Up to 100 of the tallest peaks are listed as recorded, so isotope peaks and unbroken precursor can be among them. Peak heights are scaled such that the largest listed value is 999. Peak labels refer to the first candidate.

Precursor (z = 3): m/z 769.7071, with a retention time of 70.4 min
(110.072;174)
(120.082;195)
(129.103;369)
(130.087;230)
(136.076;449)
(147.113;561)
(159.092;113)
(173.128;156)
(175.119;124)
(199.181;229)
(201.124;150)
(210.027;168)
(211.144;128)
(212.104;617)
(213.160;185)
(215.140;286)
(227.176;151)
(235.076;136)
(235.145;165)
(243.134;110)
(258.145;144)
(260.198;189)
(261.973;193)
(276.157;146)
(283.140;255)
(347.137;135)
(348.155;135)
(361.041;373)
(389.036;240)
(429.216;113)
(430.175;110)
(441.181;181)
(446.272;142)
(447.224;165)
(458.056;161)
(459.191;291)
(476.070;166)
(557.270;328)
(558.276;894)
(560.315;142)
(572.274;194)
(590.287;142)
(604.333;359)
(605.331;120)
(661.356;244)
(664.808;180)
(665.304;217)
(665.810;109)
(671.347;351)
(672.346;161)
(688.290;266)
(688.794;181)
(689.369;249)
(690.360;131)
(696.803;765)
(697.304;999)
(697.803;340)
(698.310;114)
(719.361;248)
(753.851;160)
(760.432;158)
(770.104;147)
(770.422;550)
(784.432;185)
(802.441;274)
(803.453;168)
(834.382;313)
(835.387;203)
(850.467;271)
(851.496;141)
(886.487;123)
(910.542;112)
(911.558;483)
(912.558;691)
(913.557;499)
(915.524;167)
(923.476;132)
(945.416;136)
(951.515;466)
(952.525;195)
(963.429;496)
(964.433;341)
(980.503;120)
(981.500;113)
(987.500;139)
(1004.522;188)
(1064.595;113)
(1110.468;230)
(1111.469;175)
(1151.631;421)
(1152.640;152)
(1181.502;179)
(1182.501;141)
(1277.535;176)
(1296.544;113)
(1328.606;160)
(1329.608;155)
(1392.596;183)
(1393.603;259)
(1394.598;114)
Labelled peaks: 697.304 = y13^2 13C; 696.803 = y13^2; 147.113 = y1; 963.429 = y9; 129.103 = y1-H2O; 604.333 = y6; 671.347 = b6-H2O; 964.433 = y9 13C; 697.803 = y13^2 13C2; 834.382 = y8; 459.191 = b4-H2O; 215.140 = a2; 802.441 = b7; 688.290 = y13-NH3^2; 1393.603 = y13 13C; 283.140 = internal-PNA; 719.361 = y7; 130.087 = y1-NH3; 1110.468 = y10; 665.304 = y13-CH4SO^2 13C; 835.387 = y8 13C; 572.274 = b5-H2O; 784.432 = b7-H2O; 1392.596 = y13; 688.794 = y13-NH3^2 13C; 664.808 = y13-CH4SO^2; 1181.502 = y11; 1277.535 = y12-H2O; 1111.469 = y10 13C; 915.524 = b8; 672.346 = b6-H2O 13C; 1328.606 = y13-CH4SO; 1329.608 = y13-CH4SO 13C; 276.157 = y2; 258.145 = y2-H2O; 590.287 = b5; 1182.501 = y11 13C; 945.416 = y9-H2O; 1394.598 = y13 13C2; 698.310 = y13^2 13C3; 243.134 = b2; 430.175 = internal-PNAM(+15.99); 665.810 = y13-CH4SO^2 13C2
Candidate sequences: {"ELSM(+15.99)LVLLPNAM(+15.99)EDDGTGLEK": 0.99}
Modified residues: oxidation on M4 and oxidation on M12; Formula: C97H163N23O37S2; Error: -1.2 ppm; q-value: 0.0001; Species: Danio rerio; Residues whose order the peaks leave open: E1-L2, S3-L5, V6-L7, P9-N10, G16-L19

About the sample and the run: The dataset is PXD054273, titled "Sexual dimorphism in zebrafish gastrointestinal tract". The sample was obtained from Danio rerio. Conditions of this sample: material: gastrointestinal tract. The protease used was trypsin. Instrument and fragmentation method: Q Exactive HF, HCD.